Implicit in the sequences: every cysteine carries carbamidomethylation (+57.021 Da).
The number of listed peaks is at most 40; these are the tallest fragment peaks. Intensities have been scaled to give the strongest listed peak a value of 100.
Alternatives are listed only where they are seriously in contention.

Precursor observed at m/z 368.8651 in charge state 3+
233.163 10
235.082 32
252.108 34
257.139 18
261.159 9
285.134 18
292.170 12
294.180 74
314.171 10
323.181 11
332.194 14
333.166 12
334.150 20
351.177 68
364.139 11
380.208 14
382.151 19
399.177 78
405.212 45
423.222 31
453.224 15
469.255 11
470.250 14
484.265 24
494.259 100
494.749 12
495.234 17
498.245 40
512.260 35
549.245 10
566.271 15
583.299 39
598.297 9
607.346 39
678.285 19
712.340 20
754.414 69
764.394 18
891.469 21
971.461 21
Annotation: y2 +FK (294.180), y3 +E (423.222), y4 +A (494.259), y5 +I (607.346), y6 +F (754.414), y7 +H (891.469), b3 +VNH (351.177), b4 +F (498.245), y3-H2O (405.212), y8-NH3 2+ (494.749), b3-H2O (333.166), b3-NH3 (334.150), a3 (323.181), a4 (470.250), internal FI-CO (233.163), internal NH (252.108), internal HF-CO (257.139), internal FI (261.159), internal HF (285.134), internal IAE (314.171), internal FIA (332.194), internal NHF (399.177), internal HFIA (469.255), internal NHFI (512.260)
First choice: VNHFIAEFK
How sure: high
Also possible: none found
Elemental formula: C53H77N13O13; Explained intensity: 73%; Bonds covered: 6 of 8; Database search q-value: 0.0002; Source protein: Heat shock cognate 71 kDa protein (Hspa8, P63017); Residues: 238-246; Species: Mus musculus; Neutral mass: 1103.573 Da

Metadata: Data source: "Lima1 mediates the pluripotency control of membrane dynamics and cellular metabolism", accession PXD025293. This sample is of Mus musculus origin. Experimental condition: treatment: proximity-dependent biotinylation of Lima1 interactors; extract: anti-biotin antibody enrichment of biotinylated peptides. The protein sample was treated with trypsin for digestion. The mass spectrometer was timsTOF Pro. Fragment m/z values are singly charged equivalents where a charge could be assigned, and as recorded otherwise.